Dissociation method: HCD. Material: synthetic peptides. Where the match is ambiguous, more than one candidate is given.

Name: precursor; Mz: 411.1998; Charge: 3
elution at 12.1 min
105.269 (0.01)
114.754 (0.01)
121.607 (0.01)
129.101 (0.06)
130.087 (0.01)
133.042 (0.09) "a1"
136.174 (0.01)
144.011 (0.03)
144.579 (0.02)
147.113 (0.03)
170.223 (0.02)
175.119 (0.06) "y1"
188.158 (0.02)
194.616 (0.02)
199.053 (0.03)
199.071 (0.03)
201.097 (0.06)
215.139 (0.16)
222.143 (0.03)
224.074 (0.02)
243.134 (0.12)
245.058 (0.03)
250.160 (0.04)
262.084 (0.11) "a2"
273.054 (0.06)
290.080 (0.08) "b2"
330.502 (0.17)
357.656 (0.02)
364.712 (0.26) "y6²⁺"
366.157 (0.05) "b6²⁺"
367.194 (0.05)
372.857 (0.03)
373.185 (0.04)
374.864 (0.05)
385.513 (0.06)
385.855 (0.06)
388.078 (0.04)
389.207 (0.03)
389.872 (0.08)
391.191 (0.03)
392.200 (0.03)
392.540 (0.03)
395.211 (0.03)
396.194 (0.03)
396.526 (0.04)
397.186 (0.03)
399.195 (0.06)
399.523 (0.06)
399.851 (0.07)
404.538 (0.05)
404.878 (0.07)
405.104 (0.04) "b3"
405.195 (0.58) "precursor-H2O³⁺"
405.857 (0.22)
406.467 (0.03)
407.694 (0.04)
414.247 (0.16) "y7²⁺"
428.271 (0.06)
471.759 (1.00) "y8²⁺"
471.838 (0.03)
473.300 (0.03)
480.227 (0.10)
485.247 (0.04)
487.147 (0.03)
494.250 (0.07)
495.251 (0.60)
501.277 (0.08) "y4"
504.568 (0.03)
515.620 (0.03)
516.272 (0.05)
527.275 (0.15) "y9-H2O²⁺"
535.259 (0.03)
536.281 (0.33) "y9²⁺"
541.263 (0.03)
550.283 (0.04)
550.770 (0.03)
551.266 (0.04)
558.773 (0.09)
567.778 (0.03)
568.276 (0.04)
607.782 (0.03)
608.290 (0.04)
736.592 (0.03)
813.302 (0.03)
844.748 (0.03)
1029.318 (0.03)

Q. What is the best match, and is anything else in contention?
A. C[Carbamidomethyl]EDVARPTQR
Estimated probability: 99%

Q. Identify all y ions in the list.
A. y1, y4, y6, y7, y8 and y9.

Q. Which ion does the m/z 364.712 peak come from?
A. Ion y6²⁺ is the peak at m/z 364.712: the last 6 residues (ARPTQR), charge 2+.

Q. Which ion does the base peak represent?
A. m/z: 471.759 | Ion: y8²⁺ | Description: the last 8 residues (DVARPTQR), charge 2+